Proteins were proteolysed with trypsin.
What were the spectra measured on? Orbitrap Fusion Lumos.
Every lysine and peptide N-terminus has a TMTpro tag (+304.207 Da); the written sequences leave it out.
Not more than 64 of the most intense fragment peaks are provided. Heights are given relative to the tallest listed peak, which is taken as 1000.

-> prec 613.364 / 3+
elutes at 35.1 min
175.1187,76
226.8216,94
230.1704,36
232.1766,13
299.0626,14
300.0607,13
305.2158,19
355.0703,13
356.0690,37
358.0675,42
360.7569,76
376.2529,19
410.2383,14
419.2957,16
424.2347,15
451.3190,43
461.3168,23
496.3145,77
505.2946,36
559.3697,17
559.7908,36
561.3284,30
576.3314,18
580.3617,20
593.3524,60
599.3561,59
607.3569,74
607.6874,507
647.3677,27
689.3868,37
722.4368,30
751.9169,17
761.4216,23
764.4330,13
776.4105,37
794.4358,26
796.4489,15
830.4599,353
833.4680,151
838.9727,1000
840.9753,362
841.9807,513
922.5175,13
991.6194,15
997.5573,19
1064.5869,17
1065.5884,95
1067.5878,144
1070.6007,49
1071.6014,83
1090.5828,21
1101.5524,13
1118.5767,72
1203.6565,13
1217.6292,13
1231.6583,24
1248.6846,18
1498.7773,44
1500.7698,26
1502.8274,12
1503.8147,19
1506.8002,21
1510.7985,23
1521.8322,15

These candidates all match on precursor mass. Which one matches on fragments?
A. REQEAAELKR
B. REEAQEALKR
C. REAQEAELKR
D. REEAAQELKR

Answer: A
The number of matched b and y ions is 10 for A, 7 for B, 7 for C and 7 for D.

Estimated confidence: 98%
Peak labels: y1 (175.1187); intact tag (305.2158); y3^2+ (360.7569); b4^2+ (424.2347); b1 (461.3168); y6^2+ (496.3145); b7^2+ (559.7908); prec-H2O^3+ (607.3569); prec-NH3^3+ (607.6874); y9^2+ (689.3868); y6 (991.6194); a7 (1090.5828); b7-NH3 (1101.5524); b7 (1118.5767); b8 (1231.6583)